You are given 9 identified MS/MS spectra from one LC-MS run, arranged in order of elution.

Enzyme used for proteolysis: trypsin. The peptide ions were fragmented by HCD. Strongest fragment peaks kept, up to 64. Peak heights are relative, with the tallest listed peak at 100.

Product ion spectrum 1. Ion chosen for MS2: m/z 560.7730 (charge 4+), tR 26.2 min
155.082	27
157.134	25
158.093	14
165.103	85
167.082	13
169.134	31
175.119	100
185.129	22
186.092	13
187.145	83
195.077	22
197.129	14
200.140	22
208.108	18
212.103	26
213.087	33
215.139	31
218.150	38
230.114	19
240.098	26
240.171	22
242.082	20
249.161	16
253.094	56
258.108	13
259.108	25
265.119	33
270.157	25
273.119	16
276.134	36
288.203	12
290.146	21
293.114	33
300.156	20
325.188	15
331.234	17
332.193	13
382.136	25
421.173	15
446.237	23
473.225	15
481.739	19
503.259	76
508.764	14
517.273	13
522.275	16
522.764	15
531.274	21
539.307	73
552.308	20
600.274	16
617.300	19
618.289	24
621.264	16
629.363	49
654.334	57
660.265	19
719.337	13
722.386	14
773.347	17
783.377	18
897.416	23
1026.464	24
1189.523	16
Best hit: DHDKPIQQVIAEM[Oxidation]TDGGVDR
Estimated confidence: 0.85
Peak labels: y1-NH3+ at 158.093, y1+ at 175.119, b4-NH3++ at 240.098, b2+ at 253.094, y2-NH3+ at 273.119, y2+ at 290.146, y4+ at 446.237, b8-NH3++ at 473.225, b8++ at 481.739, y5+ at 503.259, b9-NH3++ at 522.764, b9++ at 531.274, y6-H2O+ at 600.274, y6+ at 618.289, y7+ at 719.337

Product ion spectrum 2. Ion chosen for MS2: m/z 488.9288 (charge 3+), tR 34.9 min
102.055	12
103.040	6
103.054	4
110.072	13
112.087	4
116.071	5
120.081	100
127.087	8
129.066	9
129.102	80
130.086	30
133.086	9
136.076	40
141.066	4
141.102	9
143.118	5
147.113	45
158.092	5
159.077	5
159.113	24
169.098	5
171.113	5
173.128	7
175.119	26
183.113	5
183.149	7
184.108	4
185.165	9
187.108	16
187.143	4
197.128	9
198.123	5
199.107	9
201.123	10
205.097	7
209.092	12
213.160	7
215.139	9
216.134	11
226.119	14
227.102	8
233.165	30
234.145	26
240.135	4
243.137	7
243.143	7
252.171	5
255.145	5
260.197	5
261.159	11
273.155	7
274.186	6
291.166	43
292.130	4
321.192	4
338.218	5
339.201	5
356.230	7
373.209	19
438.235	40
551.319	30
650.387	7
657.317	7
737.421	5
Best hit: NKLEGDASVLFGSK
Estimated confidence: 0.99
Peak labels: Imm-E at 102.055, Imm-F at 120.081, y1-H2O+ at 129.102, y1-NH3+ at 130.086, internal AS-H2O at 141.066, y1+ at 147.113, internal AS at 159.077, internal SV-CO at 159.113, internal SV-H2O at 169.098, internal VL-CO at 185.165, internal SV at 187.108, internal FG at 205.097, internal VL at 213.160, y2-H2O+ at 216.134, b2-NH3+ at 226.119, internal LF-CO at 233.165, y2+ at 234.145, b4++ at 243.137, b2+ at 243.143, internal LF at 261.159, y3-H2O+ at 273.155, y3+ at 291.166, internal FGS at 292.130, b3-H2O+ at 338.218, b3-NH3+ at 339.201, b3+ at 356.230, y4+ at 438.235, y5+ at 551.319, y6+ at 650.387, b6+ at 657.317, y7+ at 737.421

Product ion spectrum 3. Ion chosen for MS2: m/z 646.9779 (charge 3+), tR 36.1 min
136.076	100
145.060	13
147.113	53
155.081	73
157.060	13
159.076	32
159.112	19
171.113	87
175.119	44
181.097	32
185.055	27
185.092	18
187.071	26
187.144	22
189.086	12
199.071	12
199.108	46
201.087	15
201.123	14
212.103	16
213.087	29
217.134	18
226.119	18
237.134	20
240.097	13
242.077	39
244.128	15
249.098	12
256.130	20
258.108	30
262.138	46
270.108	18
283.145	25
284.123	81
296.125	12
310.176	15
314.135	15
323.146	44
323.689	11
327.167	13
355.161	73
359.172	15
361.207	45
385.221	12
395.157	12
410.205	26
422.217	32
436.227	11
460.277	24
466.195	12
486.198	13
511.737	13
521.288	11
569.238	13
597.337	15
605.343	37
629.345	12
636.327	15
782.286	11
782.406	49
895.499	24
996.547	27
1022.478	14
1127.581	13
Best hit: GSDPTPGEAMTIGQHVVDK
Estimated confidence: 0.99
Peak labels: b2+ at 145.060, y1+ at 147.113, internal GEA-H2O at 240.097, b3-H2O+ at 242.077, y2-H2O+ at 244.128, internal TPG at 256.130, internal GEA at 258.108, y2+ at 262.138, internal PGE at 284.123, internal DPT-H2O at 296.125, internal DPT at 314.135, internal GQH at 323.146, internal PGEA at 355.161, y3+ at 361.207, internal GQHV at 422.217, internal IGQH at 436.227, y4+ at 460.277, internal PGEAM at 486.198, y5+ at 597.337, y7+ at 782.406, y8+ at 895.499, y9+ at 996.547, y10+ at 1127.581

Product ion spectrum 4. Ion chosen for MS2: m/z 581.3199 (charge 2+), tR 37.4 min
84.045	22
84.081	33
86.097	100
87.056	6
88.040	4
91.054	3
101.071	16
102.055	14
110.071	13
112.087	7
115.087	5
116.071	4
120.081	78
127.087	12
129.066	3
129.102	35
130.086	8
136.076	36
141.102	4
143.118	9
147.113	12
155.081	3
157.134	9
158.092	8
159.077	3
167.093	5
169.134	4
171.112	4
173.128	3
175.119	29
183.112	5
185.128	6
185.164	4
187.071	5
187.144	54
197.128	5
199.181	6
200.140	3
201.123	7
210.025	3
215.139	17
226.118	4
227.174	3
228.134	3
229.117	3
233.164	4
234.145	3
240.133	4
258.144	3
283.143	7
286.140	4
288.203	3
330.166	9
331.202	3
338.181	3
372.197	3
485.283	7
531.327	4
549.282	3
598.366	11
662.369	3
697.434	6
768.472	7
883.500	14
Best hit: TLDAVLLNM[Oxidation]R
Estimated confidence: 0.95
Peak labels: Imm-L/I at 86.097, Imm-N at 87.056, Imm-D at 88.040, Imm-R-NH3 at 112.087, y1-NH3+ at 158.092, y1+ at 175.119, a2+ at 187.144, b2-H2O+ at 197.128, b2+ at 215.139, internal DAV at 286.140, b3+ at 330.166, y3-CH4SO+ at 372.197, y4-CH4SO+ at 485.283, y4+ at 549.282, y5-CH4SO+ at 598.366, y5+ at 662.369, y6-CH4SO+ at 697.434, y7-CH4SO+ at 768.472, y8-CH4SO+ at 883.500

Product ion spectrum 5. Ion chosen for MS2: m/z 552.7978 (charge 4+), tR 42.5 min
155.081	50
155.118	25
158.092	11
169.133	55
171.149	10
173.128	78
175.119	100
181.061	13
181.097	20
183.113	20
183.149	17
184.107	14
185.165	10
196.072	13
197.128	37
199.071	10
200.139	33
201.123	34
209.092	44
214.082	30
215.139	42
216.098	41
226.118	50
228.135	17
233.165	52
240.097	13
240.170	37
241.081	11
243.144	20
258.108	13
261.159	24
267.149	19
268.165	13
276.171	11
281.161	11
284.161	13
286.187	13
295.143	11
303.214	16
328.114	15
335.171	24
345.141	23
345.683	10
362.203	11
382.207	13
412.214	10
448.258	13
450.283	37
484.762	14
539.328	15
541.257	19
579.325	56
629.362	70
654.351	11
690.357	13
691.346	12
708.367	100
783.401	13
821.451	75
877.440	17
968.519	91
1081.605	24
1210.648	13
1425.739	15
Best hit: GSSLNKPVSQEIFIEEFKR
Estimated confidence: 0.99
Peak labels: y1-NH3+ at 158.092, y1+ at 175.119, b3-H2O+ at 214.082, y4-H2O++ at 281.161, internal PVS at 284.161, y2-NH3+ at 286.187, y2+ at 303.214, internal SQE at 345.141, y5-H2O++ at 345.683, y3+ at 450.283, y7++ at 484.762, y4+ at 579.325, y5-H2O+ at 690.357, y5-NH3+ at 691.346, y5+ at 708.367, y6+ at 821.451, y7+ at 968.519, y8+ at 1081.605, y9+ at 1210.648, y11+ at 1425.739

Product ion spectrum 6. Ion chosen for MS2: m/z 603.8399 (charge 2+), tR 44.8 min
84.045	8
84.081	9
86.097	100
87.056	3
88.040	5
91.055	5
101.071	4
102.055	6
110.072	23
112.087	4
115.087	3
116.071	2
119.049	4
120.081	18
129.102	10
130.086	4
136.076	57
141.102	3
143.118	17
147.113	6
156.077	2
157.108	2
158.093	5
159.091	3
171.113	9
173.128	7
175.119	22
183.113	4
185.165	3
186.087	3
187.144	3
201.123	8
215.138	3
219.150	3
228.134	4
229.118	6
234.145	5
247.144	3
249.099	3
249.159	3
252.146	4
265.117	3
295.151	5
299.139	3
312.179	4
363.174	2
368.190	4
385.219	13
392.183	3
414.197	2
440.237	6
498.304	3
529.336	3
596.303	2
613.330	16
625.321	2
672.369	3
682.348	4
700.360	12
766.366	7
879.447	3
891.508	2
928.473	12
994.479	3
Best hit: AVLNAIDYISK
Estimated confidence: 0.90
Peak labels: Imm-K-NH3 at 84.081, Imm-L/I at 86.097, Imm-N at 87.056, Imm-D at 88.040, y1-H2O+ at 129.102, y1-NH3+ at 130.086, Imm-Y at 136.076, a2+ at 143.118, y1+ at 147.113, b2+ at 171.113, y2+ at 234.145, internal IDY at 392.183, internal NAID at 414.197, y5+ at 625.321

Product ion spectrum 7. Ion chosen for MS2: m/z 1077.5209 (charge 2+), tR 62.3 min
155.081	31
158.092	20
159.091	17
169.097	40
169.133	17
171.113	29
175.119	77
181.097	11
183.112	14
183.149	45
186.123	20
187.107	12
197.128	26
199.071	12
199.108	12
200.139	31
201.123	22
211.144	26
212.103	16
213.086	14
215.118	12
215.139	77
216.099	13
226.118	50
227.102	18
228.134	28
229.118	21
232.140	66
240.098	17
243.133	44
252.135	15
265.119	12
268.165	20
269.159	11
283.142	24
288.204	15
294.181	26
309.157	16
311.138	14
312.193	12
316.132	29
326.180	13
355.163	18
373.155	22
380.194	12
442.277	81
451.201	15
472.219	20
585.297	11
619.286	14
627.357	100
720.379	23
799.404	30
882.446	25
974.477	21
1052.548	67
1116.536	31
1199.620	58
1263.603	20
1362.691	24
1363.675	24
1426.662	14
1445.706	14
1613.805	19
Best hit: ELIGPAM[Oxidation]YFGLM[Oxidation]GDGQPIGR
Estimated confidence: 0.90
Peak labels: y1-NH3+ at 158.092, y1+ at 175.119, a2+ at 215.139, internal GPA at 226.118, y2+ at 232.140, b2+ at 243.133, internal IGP at 268.165, internal PAM[Oxidation] at 316.132, internal GPAM[Oxidation] at 373.155, y4+ at 442.277, y6+ at 627.357, y8+ at 799.404, y9-CH4SO+ at 882.446, y11-CH4SO+ at 1052.548, y11+ at 1116.536, y12-CH4SO+ at 1199.620, y12+ at 1263.603, y13+ at 1426.662

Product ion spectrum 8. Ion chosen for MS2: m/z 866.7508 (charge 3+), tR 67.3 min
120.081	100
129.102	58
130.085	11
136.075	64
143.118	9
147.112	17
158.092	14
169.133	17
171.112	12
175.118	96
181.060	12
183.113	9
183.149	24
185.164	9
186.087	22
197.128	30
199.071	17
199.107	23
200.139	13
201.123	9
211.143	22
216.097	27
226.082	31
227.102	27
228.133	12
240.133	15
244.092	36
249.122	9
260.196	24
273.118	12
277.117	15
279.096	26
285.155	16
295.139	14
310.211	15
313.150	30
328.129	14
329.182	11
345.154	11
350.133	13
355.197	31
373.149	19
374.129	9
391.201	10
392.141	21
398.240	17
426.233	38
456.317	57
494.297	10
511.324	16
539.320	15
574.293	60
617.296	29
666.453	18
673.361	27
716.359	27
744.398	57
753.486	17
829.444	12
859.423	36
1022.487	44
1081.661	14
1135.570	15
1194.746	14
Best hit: ENFEDLPEKFDVIYDAVGQVDR
Estimated confidence: 0.90
Peak labels: Imm-F at 120.081, Imm-Y at 136.075, internal AV-CO at 143.118, y1-NH3+ at 158.092, internal AV at 171.112, y1+ at 175.118, internal GQ at 186.087, internal PE-CO at 199.107, internal QV-CO at 200.139, a2+ at 216.097, b2-H2O+ at 226.082, internal PE at 227.102, internal QV at 228.133, b2+ at 244.092, internal FE-CO at 249.122, y2-NH3+ at 273.118, internal FE at 277.117, internal YD at 279.096, internal VGQ at 285.155, internal YDA at 350.133, internal PEK at 355.197, b3-H2O+ at 373.149, b3-NH3+ at 374.129, internal FED at 392.141, y5+ at 574.293, internal PEKFD at 617.296, y6+ at 673.361, internal PEKFDV at 716.359, y7+ at 744.398, y8+ at 859.423, y9+ at 1022.487, y10+ at 1135.570
Probable co-eluting peptide: LPTNILSQISPLPVLK [z=2] - y1+ at 147.112, b2+ at 211.143, y2+ at 260.196, b4+ at 426.233, y4+ at 456.317, b5+ at 539.320, y6+ at 666.453, y7+ at 753.486, y10+ at 1081.661, y11+ at 1194.746

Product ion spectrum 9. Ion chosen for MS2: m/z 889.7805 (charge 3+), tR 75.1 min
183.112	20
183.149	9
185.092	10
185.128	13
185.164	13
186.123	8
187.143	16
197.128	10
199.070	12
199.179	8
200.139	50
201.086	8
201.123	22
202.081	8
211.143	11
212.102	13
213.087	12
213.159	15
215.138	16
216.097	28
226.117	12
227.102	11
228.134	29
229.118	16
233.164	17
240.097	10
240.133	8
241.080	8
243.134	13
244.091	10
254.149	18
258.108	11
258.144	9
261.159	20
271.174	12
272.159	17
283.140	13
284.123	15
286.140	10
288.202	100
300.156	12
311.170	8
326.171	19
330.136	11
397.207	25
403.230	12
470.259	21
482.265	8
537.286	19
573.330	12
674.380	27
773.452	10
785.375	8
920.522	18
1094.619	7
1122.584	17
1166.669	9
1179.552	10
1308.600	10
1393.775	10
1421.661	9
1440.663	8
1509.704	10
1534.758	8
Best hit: TNNVADAVLFLASNDSDFVTGLDLR
Estimated confidence: 0.90
Peak labels: b2-NH3+ at 199.070, b2+ at 216.097, internal VTG-H2O at 240.133, internal LAS-H2O at 254.149, internal ADA at 258.108, internal VTG at 258.144, y2-NH3+ at 271.174, internal LAS at 272.159, internal VAD at 286.140, y2+ at 288.202, b3+ at 330.136, y3+ at 403.230, y5+ at 573.330, y6+ at 674.380, y7+ at 773.452, b8+ at 785.375, y8+ at 920.522, y10+ at 1122.584, y13-NH3+ at 1421.661, y14+ at 1509.704